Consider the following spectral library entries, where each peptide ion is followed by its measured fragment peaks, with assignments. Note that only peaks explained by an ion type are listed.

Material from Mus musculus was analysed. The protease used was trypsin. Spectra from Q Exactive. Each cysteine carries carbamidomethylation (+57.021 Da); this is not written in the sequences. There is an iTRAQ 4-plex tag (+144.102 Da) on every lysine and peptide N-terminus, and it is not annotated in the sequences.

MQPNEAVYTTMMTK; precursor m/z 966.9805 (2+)
MZ 136.076 INT 28 "immonium Y"
MZ 145.109 INT 72 "cleaved tag"
MZ 248.155 INT 23 "a1"
MZ 276.150 INT 37 "b1"
MZ 291.215 INT 100 "y1"
MZ 341.146 INT 30 "int PNE"
MZ 392.262 INT 53 "y2"
MZ 404.209 INT 33 "b2"
MZ 412.182 INT 28 "int PNEA"
MZ 523.304 INT 38 "y3"
MZ 654.344 INT 17 "y4"
MZ 755.393 INT 23 "y5"
MZ 815.382 INT 26 "b6"
MZ 856.441 INT 25 "y6"
MZ 1019.502 INT 29 "y7"
Confidence: high

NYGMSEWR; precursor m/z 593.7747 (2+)
MZ 136.076 INT 27 "immonium Y"
MZ 145.109 INT 56 "cleaved tag"
MZ 158.092 INT 23 "y1-17"
MZ 159.092 INT 42 "immonium W"
MZ 175.119 INT 90 "y1"
MZ 231.157 INT 9 "a1"
MZ 259.152 INT 39 "b1"
MZ 344.171 INT 33 "y2-17"
MZ 361.198 INT 100 "y2"
MZ 479.237 INT 23 "b3"
MZ 490.242 INT 9 "y3"
MZ 577.273 INT 11 "y4"
MZ 582.284 INT 9 "a4"
MZ 585.261 INT 9 "p-17^2+"
MZ 610.278 INT 17 "b4"
MZ 679.298 INT 13 "b5-18"
MZ 697.311 INT 9 "b5"
MZ 765.335 INT 41 "y6"
MZ 826.354 INT 15 "b6"
MZ 928.398 INT 53 "y7"
Confidence: high

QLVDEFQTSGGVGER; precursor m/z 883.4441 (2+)
MZ 120.081 INT 11 "immonium F"
MZ 145.109 INT 71 "cleaved tag"
MZ 158.092 INT 17 "y1-17"
MZ 175.119 INT 90 "y1"
MZ 245.077 INT 14 "int DE"
MZ 245.173 INT 20 "a1"
MZ 273.167 INT 100 "b1"
MZ 344.157 INT 15 "y3-17"
MZ 358.257 INT 16 "a2"
MZ 361.182 INT 12 "y3"
MZ 386.252 INT 62 "b2"
MZ 485.320 INT 18 "b3"
MZ 574.292 INT 11 "y6"
MZ 583.323 INT 11 "b4-17"
MZ 600.346 INT 34 "b4"
MZ 661.325 INT 18 "y7"
MZ 729.391 INT 18 "b5"
MZ 762.373 INT 17 "y8"
MZ 890.435 INT 14 "y9"
MZ 1037.504 INT 31 "y10"
MZ 1166.544 INT 44 "y11"
MZ 1281.577 INT 29 "y12"
MZ 1380.636 INT 19 "y13"
MZ 1493.720 INT 15 "y14"
Confidence: high

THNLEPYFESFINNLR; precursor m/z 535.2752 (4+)
MZ 102.055 INT 8 "immonium E"
MZ 120.081 INT 100 "immonium F"
MZ 136.076 INT 19 "immonium Y"
MZ 145.109 INT 13 "cleaved tag"
MZ 175.119 INT 28 "y1"
MZ 233.128 INT 24 "int PY-28"
MZ 249.134 INT 10 "b3^2+"
MZ 261.123 INT 12 "int PY"
MZ 288.203 INT 17 "y2"
MZ 305.675 INT 11 "b4^2+"
MZ 365.194 INT 8 "int HNL"
MZ 370.196 INT 16 "b5^2+"
MZ 402.246 INT 10 "y3"
MZ 418.723 INT 66 "b6^2+"
MZ 497.258 INT 15 "b3"
MZ 499.261 INT 8 "y4-17"
MZ 500.255 INT 11 "b7^2+"
MZ 516.289 INT 64 "y4"
MZ 610.344 INT 16 "b4"
MZ 629.373 INT 42 "y5"
MZ 739.386 INT 56 "b5"
MZ 776.443 INT 13 "y6"
MZ 863.473 INT 17 "y7"
MZ 999.504 INT 13 "b7"
Confidence: high